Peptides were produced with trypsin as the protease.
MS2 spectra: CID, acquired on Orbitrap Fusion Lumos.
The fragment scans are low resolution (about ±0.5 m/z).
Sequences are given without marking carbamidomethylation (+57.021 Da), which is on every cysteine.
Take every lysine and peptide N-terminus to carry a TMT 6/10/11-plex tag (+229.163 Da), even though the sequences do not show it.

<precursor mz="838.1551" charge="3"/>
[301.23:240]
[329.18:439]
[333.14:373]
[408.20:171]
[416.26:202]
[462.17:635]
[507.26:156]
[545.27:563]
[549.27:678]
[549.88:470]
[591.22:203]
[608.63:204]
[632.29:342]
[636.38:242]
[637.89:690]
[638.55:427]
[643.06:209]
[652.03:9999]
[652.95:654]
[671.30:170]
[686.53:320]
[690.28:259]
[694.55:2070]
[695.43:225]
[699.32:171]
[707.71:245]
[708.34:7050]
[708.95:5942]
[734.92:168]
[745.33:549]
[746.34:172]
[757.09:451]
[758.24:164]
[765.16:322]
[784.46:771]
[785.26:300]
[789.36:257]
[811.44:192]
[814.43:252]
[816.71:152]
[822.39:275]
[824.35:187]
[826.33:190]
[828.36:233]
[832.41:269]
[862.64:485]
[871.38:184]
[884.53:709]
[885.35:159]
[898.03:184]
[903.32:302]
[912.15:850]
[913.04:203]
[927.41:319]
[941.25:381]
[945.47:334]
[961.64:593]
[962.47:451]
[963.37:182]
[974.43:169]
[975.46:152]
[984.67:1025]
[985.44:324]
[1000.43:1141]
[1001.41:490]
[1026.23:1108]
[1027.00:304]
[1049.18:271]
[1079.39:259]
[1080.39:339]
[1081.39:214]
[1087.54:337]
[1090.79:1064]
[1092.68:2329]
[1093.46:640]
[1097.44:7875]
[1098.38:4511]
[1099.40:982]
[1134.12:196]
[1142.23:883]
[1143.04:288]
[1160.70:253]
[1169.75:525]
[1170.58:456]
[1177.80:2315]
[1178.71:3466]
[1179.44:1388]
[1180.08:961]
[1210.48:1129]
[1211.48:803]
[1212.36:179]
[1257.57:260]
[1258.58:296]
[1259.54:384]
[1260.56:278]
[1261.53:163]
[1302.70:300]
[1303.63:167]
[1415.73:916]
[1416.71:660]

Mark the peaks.
y3 +SAR at 333.14, y4 +E at 462.17, y5 +E at 591.22, y6 +V at 690.28, y7 +V at 789.36, y8 +N at 903.32, y9 +P at 1000.43, y10 +P at 1097.44, y10++ at 549.27, y11 +L at 1210.48, y12++ +K at 784.46, y14++ +SL at 884.53, y16++ +SL at 984.67, y17++ +E at 1049.18, y18++ +S at 1092.68, b1 +V at 329.18, b2 +S at 416.26, b3 +E at 545.27, b4 +S at 632.29, b5 +L at 745.33, b7 +SL at 945.47, b8 +K at 1302.70, b8++ at 652.03, b9 +L at 1415.73, b9++ at 708.34, b10++ +P at 757.09, b12++ +PN at 862.64, b13++ +V at 912.15, b14++ +V at 961.64, b15++ +E at 1026.23, b16++ +E at 1090.79, b18++ +SA at 1169.75, b6-H2O at 814.43, b7-H2O at 927.41, a1 at 301.23, b5 M+1 at 746.34, y9 M+1 at 1001.41, y10 M+1 at 1098.38, y11 M+1 at 1211.48, b8 M+1 at 1303.63, b9 M+1 at 1416.71

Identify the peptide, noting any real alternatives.
VSESLSLKLPPNVVEESAR [secure]

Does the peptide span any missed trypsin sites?
Cleavage was missed after K8, for a total of 1.

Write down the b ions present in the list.
b1, b2, b3, b4, b5, b7, b8, b9, b10, b12, b13, b14, b15, b16 and b18.

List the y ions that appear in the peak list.
y3, y4, y5, y6, y7, y8, y9, y10, y11, y12, y14, y16, y17 and y18.

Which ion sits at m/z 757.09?
The signal at m/z 757.09 is annotated b10++: the first 10 residues (VSESLSLKLP), charge 2+.